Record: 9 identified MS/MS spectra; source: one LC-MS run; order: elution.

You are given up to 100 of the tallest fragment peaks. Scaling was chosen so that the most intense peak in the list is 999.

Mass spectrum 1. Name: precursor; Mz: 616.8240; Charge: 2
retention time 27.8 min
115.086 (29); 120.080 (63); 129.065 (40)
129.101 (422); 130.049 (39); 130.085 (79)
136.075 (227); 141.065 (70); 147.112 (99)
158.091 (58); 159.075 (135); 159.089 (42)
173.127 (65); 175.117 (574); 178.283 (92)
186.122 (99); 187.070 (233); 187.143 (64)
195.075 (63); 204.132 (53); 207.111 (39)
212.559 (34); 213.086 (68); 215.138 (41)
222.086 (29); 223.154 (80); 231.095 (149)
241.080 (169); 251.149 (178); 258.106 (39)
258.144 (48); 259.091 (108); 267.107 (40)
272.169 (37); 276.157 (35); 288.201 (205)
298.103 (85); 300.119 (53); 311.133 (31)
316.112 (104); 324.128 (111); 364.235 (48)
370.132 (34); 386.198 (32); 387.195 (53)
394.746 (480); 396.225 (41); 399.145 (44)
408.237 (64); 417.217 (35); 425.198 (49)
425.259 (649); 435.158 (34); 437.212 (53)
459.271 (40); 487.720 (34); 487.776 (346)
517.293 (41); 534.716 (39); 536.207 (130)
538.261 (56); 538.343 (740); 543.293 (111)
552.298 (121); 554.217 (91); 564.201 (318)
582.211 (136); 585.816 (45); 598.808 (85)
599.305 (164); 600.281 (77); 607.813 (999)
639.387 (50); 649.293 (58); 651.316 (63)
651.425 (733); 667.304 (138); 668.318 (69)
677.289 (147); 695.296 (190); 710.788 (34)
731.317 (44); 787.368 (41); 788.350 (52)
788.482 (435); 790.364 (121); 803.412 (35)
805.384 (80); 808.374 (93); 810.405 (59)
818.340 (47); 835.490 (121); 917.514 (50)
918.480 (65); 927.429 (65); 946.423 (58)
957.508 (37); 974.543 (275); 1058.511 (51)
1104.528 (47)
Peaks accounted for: 158.091 (y1-NH3), 159.075 (EG-CO internal), 175.117 (y1), 187.070 (EG internal), 223.154 (HL-CO internal), 231.095 (a2), 241.080 (b2-H2O), 251.149 (HL internal), 259.091 (b2), 267.107 (EH internal), 288.201 (y2), 298.103 (b3-H2O), 316.112 (b3), 324.128 (GEH internal), 394.746 (y6^2), 408.237 (y3-NH3), 425.259 (y3), 437.212 (GEHL internal), 459.271 (y7^2), 487.776 (y8^2), 538.343 (y4), 543.293 (y9-H2O^2), 552.298 (y9^2), 554.217 (a5), 564.201 (b5-H2O), 582.211 (b5), 607.813 (p-H2O^2), 651.425 (y5), 667.304 (a6), 677.289 (b6-H2O), 695.296 (b6), 788.482 (y6), 790.364 (b7-H2O), 808.374 (b7), 927.429 (b8-H2O), 974.543 (y8), 1058.511 (b9)
Putative peptide: EEGEHLIHLR (0.99)
Error: +2.0 ppm

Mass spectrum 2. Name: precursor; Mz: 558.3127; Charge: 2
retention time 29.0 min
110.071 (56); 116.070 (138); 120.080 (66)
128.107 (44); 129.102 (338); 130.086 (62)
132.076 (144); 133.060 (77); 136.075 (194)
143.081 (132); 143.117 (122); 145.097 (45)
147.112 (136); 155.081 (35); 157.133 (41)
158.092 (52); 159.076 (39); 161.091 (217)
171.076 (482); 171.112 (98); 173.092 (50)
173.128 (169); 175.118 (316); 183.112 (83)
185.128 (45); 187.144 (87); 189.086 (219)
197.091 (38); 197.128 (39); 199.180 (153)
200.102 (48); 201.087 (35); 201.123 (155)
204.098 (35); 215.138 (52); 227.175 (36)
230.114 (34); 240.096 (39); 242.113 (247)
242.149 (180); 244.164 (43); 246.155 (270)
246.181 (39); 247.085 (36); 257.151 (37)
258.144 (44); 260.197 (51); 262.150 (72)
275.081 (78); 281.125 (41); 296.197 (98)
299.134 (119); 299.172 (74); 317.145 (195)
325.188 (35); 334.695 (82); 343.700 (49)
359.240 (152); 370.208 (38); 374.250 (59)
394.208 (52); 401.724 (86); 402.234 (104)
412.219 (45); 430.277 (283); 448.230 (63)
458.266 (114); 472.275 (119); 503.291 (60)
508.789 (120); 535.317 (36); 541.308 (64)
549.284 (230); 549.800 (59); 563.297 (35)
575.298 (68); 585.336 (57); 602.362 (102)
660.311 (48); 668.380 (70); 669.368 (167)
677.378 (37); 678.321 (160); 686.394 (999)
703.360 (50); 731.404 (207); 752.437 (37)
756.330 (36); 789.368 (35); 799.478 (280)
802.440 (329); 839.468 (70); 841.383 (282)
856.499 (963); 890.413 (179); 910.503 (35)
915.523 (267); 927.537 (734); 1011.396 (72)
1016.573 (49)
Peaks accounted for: 143.117 (GL-CO internal), 145.097 (TA-CO internal), 155.081 (TA-H2O internal), 157.133 (AI-CO internal), 158.092 (y1-NH3), 161.091 (a2), 171.076 (b2-H2O), 171.112 (GL internal), 173.092 (TA internal), 175.118 (y1), 185.128 (AI internal), 189.086 (b2), 200.102 (QA internal), 230.114 (TAG internal), 242.113 (b3-H2O), 242.149 (LQ internal), 246.155 (y2), 299.134 (b4-H2O), 299.172 (GLQ internal), 317.145 (b4), 343.700 (y6^2), 359.240 (y3), 370.208 (LQQ internal), 412.219 (b5-H2O), 430.277 (y4), 541.308 (y5-NH3), 549.800 (p-NH3^2), 669.368 (y6-NH3), 686.394 (y6), 799.478 (y7), 839.468 (y8-NH3), 856.499 (y8), 910.503 (y9-NH3), 927.537 (y9)
Putative peptide: STAGLQQAIAR (0.99)
Error: +1.2 ppm

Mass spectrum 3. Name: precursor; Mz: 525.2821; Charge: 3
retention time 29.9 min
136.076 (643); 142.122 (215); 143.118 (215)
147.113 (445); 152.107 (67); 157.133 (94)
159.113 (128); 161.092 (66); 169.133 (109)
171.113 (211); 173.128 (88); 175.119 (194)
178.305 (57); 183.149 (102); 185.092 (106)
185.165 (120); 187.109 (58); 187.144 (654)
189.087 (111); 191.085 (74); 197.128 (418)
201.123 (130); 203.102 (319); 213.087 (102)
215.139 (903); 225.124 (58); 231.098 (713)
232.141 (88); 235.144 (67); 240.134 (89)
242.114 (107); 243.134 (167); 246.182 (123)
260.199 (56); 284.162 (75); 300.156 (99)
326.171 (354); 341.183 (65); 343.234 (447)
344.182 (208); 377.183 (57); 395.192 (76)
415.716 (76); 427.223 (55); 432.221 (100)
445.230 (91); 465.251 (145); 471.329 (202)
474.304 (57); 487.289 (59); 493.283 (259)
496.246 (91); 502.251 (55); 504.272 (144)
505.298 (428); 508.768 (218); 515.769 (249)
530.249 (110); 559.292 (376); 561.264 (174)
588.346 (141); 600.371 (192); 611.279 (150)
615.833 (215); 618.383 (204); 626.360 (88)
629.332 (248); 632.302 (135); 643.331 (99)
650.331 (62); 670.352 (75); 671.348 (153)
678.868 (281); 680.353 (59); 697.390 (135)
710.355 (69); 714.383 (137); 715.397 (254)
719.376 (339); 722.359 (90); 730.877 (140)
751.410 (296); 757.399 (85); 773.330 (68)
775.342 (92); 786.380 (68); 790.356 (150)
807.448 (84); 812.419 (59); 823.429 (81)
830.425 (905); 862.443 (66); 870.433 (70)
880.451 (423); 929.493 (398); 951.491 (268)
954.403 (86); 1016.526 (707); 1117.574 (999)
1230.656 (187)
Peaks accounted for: 147.113 (y1), 159.113 (SV-CO internal), 161.092 (TS-CO internal), 187.109 (SV internal), 187.144 (a2), 189.087 (TS internal), 197.128 (b2-H2O), 203.102 (TE-CO internal), 213.087 (TE-H2O internal), 215.139 (b2), 225.124 (EI-H2O internal), 231.098 (TE internal), 243.134 (EI internal), 246.182 (y2), 326.171 (b3-H2O), 343.234 (y3), 344.182 (b3), 415.716 (y7^2), 445.230 (TEIT internal), 465.251 (y8^2), 471.329 (y4), 508.768 (y9^2), 559.292 (y10^2), 600.371 (y5), 615.833 (y11^2), 671.348 (y12-H2O^2), 680.353 (y12^2), 697.390 (y6-H2O), 715.397 (y6), 722.359 (y13-NH3^2), 730.877 (y13^2), 812.419 (y7-H2O), 830.425 (y7), 929.493 (y8), 1016.526 (y9), 1117.574 (y10), 1230.656 (y11)
Putative peptide: ITEITSVDDEKPVK (0.99)
Error: -0.1 ppm

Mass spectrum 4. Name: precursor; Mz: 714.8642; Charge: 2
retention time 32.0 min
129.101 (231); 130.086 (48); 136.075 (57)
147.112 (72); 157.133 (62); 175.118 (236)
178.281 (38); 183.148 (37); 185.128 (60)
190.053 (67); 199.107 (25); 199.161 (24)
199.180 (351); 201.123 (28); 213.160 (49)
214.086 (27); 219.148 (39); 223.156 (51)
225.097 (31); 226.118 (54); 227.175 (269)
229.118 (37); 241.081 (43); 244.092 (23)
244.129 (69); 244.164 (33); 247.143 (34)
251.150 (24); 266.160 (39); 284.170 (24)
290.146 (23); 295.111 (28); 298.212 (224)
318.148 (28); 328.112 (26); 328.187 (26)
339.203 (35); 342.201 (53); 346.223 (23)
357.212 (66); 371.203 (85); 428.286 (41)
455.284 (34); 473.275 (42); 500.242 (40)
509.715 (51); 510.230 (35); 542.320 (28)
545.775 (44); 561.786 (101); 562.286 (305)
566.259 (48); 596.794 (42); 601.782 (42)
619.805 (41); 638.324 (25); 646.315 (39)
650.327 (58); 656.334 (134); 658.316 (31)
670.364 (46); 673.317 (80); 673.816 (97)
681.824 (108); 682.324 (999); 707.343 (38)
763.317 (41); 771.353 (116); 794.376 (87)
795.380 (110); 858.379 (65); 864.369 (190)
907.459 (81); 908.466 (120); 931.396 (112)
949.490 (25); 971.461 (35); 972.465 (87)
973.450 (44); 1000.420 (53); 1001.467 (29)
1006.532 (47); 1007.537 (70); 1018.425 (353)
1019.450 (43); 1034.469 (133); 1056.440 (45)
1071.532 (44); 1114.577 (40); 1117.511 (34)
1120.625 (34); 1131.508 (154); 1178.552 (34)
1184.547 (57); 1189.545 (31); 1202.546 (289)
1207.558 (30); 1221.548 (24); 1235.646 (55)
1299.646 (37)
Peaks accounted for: 129.101 (y1-H2O), 130.086 (y1-NH3), 147.112 (y1), 199.180 (a2), 227.175 (b2), 266.160 (y2-H2O), 284.170 (y2), 298.212 (b3), 371.203 (y3), 500.242 (y4), 509.715 (y9^2), 566.259 (y10^2), 601.782 (y11^2), 638.324 (y6-H2O), 656.334 (y6), 658.316 (y12^2), 771.353 (y7), 931.396 (y8), 1000.420 (y9-H2O), 1018.425 (y9), 1131.508 (y10), 1184.547 (y11-H2O), 1202.546 (y11)
Putative peptide: LIALSC(cam)DGVESHK (0.99)
Error: +4.2 ppm

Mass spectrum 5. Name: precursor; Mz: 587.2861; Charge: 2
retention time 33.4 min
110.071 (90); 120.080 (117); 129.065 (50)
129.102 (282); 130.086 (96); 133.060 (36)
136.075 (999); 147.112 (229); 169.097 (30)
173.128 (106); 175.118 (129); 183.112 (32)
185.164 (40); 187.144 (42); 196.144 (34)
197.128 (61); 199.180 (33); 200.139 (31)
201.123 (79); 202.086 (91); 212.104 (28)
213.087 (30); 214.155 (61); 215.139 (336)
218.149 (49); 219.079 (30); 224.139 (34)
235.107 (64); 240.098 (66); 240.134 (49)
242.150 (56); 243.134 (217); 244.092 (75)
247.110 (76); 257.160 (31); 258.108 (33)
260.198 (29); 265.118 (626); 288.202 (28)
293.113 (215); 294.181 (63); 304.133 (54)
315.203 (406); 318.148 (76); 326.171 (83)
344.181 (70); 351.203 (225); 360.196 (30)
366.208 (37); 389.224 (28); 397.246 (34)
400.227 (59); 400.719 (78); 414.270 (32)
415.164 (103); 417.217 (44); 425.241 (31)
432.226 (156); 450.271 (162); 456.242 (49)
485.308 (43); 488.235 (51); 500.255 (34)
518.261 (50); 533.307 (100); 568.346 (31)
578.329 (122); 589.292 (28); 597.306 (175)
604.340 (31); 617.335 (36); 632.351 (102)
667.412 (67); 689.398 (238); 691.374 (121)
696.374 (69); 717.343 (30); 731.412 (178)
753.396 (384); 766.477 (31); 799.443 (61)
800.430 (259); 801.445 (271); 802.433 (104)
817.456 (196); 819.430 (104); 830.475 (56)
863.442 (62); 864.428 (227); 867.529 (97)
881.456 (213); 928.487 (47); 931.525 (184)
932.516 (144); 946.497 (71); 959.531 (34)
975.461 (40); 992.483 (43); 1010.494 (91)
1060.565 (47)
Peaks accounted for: 120.080 (immonium F), 129.102 (y1-H2O), 130.086 (y1-NH3), 136.075 (immonium Y), 147.112 (y1), 265.118 (a2), 293.113 (b2), 294.181 (y2), 304.133 (GVM(ox) internal), 351.203 (y3), 450.271 (y4), 533.307 (y5-CH4SO), 597.306 (y5), 689.398 (y7-CH4SO), 696.374 (y6), 753.396 (y7), 817.456 (y8-CH4SO), 864.428 (y8-NH3), 881.456 (y8), 946.497 (y9-CH4SO), 992.483 (y9-H2O), 1010.494 (y9)
Putative peptide: YEQGVM(ox)VGFK (0.99)
Error: +3.4 ppm

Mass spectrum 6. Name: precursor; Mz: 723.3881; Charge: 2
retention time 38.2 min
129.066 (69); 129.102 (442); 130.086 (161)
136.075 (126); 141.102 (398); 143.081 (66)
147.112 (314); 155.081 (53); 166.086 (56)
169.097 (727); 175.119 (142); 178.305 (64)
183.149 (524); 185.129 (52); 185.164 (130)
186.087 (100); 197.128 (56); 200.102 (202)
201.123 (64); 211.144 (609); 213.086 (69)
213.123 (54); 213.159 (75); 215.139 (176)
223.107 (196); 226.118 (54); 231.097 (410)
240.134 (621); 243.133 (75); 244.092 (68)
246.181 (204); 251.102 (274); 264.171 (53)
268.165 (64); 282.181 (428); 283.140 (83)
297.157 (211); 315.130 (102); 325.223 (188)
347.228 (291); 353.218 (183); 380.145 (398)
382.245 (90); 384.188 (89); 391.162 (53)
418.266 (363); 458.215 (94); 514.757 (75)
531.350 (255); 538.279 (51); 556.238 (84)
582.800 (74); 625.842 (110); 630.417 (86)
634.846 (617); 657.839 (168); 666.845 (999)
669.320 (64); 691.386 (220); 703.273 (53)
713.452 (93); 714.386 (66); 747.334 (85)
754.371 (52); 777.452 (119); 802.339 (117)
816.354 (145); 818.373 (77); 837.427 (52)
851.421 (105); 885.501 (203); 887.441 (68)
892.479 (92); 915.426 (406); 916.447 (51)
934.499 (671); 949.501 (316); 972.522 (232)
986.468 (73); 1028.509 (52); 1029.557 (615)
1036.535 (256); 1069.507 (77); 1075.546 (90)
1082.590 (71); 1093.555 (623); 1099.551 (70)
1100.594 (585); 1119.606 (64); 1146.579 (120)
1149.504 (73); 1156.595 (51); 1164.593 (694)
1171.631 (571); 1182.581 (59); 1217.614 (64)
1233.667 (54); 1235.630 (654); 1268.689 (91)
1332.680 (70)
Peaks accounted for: 129.066 (AG internal), 129.102 (y1-H2O), 130.086 (y1-NH3), 141.102 (PA-CO internal), 143.081 (AA internal), 147.112 (y1), 169.097 (PA internal), 183.149 (a2), 185.129 (LA internal), 185.164 (VL-CO internal), 200.102 (AAG internal), 201.123 (TV internal), 211.144 (b2), 213.159 (VL internal), 240.134 (PAA internal), 246.181 (y2), 264.171 (b3-H2O), 282.181 (b3), 297.157 (PAAG internal), 325.223 (a4), 347.228 (y3), 353.218 (b4), 384.188 (PAAGS internal), 418.266 (y4), 531.350 (y5), 538.279 (y11-H2O^2), 582.800 (y12^2), 630.417 (y6), 634.846 (y14-CH4SO^2), 657.839 (y14-H2O^2), 666.845 (y14^2), 669.320 (b8), 691.386 (p-CH4SO^2), 713.452 (y7-CH4SO), 714.386 (p-H2O^2), 777.452 (y7), 816.354 (b9), 851.421 (b10-CH4SO), 885.501 (y9-CH4SO), 892.479 (y8), 915.426 (b10), 949.501 (y9), 1028.509 (b11), 1029.557 (y11-CH4SO), 1036.535 (y10), 1075.546 (y11-H2O), 1093.555 (y11), 1099.551 (b12), 1100.594 (y12-CH4SO), 1146.579 (y12-H2O), 1164.593 (y12), 1171.631 (y13-CH4SO), 1182.581 (b13-H2O), 1217.614 (y13-H2O), 1235.630 (y13), 1268.689 (y14-CH4SO), 1332.680 (y14)
Putative peptide: LPAAGSGDM(ox)VLATVK (0.99)
Error: +1.4 ppm

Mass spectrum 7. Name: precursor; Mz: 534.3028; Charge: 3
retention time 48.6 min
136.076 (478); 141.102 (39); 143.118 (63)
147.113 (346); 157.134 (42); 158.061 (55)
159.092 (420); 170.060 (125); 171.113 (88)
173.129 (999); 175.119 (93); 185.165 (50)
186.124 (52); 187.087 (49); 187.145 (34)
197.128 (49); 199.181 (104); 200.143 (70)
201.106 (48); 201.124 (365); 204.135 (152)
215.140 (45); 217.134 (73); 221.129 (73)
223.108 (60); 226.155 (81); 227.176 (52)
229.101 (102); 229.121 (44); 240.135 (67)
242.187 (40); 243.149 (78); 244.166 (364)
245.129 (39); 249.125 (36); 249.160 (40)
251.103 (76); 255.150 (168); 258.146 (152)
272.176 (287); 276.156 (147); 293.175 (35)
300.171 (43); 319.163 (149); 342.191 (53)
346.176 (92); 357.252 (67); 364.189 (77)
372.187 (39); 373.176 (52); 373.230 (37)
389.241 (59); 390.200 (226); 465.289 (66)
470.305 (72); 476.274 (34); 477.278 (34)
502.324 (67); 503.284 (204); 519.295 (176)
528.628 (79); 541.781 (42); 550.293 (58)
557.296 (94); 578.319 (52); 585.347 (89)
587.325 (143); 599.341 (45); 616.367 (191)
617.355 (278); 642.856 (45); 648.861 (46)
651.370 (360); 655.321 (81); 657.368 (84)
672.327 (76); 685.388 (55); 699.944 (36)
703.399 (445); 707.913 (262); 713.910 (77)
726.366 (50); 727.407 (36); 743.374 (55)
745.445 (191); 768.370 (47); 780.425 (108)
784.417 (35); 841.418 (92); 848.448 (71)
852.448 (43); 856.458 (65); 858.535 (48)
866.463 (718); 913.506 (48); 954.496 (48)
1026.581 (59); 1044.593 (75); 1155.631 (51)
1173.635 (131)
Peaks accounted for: 147.113 (y1), 159.092 (immonium W), 243.149 (y4-NH3^2), 258.146 (y2-H2O), 272.176 (a2), 276.156 (y2), 300.171 (b2), 372.187 (b6^2), 373.176 (KED internal), 373.230 (y6^2), 389.241 (y3), 465.289 (y8^2), 502.324 (y4), 528.628 (p-NH3^3), 541.781 (b9-NH3^2), 550.293 (b9^2), 578.319 (y10-H2O^2), 587.325 (y10^2), 599.341 (y5-H2O), 617.355 (y5), 642.856 (y11-NH3^2), 651.370 (y11^2), 672.327 (b5), 707.913 (y12^2), 743.374 (b6), 745.445 (y6), 856.458 (b7), 858.535 (y7), 1026.581 (y9-H2O), 1044.593 (y9), 1155.631 (y10-H2O), 1173.635 (y10)
Putative peptide: WLKEDALKDLIEK (0.99)
Error: -0.4 ppm

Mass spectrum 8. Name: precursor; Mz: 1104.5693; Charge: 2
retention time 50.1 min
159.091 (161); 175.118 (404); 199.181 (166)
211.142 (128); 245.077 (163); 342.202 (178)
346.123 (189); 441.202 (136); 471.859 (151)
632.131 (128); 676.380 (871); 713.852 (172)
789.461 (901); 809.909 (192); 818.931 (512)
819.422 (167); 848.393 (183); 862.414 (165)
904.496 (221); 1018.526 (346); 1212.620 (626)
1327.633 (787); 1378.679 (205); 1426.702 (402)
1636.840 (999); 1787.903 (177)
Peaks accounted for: 175.118 (y1), 199.181 (a2), 211.142 (PL internal), 245.077 (DE internal), 342.202 (b3), 346.123 (DET internal), 676.380 (y5), 713.852 (y12^2), 789.461 (y6), 809.909 (y14-H2O^2), 818.931 (y14^2), 904.496 (y7), 1018.526 (y8), 1212.620 (y10), 1327.633 (y11), 1426.702 (y12), 1636.840 (y14)
Putative peptide: ILDETPLVDGHNDIPYQIR (0.99)
Error: +0.8 ppm

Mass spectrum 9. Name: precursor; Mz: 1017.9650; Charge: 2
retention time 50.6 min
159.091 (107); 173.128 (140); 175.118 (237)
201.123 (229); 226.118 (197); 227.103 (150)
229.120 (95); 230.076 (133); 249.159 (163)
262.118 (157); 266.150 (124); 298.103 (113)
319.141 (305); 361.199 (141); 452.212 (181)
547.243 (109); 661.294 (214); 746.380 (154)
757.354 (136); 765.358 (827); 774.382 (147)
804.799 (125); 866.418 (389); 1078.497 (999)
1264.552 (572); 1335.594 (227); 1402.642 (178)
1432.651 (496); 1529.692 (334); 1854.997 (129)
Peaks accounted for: 159.091 (immonium W), 173.128 (SI-CO internal), 175.118 (y1), 201.123 (SI internal), 226.118 (PAG internal), 227.103 (EP internal), 229.120 (ID internal), 230.076 (DGG internal), 249.159 (a2), 266.150 (PPA internal), 361.199 (y2), 452.212 (PPAGE internal), 765.358 (y14^2), 866.418 (y7), 1078.497 (y9), 1264.552 (y11), 1335.594 (y12), 1432.651 (y13), 1529.692 (y14)
Putative peptide: YIDGGPPAGEPDMSSSIWR (0.90)
Error: +0.1 ppm

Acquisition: For digestion, trypsin was used. Mass spectrometer: Orbitrap Fusion Lumos.